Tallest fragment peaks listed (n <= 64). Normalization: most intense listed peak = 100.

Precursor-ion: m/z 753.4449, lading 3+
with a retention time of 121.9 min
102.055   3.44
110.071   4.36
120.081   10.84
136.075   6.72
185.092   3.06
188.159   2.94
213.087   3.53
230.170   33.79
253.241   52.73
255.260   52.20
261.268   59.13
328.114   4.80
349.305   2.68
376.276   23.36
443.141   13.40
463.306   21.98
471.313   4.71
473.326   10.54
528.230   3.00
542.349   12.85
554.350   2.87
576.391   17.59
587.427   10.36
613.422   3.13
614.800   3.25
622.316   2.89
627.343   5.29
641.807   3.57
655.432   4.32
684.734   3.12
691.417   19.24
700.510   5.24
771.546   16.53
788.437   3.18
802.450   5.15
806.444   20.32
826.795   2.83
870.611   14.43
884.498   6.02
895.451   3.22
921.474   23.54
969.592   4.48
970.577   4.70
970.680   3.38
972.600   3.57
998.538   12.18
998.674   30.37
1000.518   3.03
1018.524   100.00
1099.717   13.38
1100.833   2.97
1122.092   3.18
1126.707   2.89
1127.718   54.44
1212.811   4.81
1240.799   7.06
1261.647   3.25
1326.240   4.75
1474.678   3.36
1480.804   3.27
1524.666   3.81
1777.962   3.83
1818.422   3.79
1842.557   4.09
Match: (+229.16)-K(+229.16)IAVQEIPDDDLSK(+229.16)
Chance of being right: 99%
Mods: a TMT 6/10/11-plex tag on the N-terminus, a TMT 6/10/11-plex tag on K1 and a TMT 6/10/11-plex tag on K14 | Elemental formula: C92[13C]12H175N20[15N]3O31 | Calculated monoisotopic mass: 2257.3138 Da | Backbone bonds with an ion: 13 of 13 | Protein's organism: Mytilus galloprovincialis | Stretches of unproven order: none
Interpreted peaks: 1018.52 y7 | 1127.72 b6 | 230.17 intact tag | 998.67 b5 | 921.47 y6 | 376.28 y1 | 463.31 y2 | 806.44 y5 | 691.42 y4 | 576.39 y3 | 771.55 b3 | 870.61 b4 | 443.14 PDDD internal | 1099.72 a6 | 587.43 b1 | 1240.80 b7 | 700.51 b2 | 1212.81 a7 | 328.11 PDD internal | 213.09 PD internal | 102.06 immonium E | 970.68 a5 | 788.44 y5-H2O | 185.09 PD-CO internal | 1000.52 y7-H2O | 622.32 y9-NH3^2+

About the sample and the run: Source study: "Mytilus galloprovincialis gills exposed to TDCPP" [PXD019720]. Sample source (organism): Mytilus galloprovincialis. Enzymatic digestion was performed using trypsin. The instrument used was LTQ Orbitrap Elite.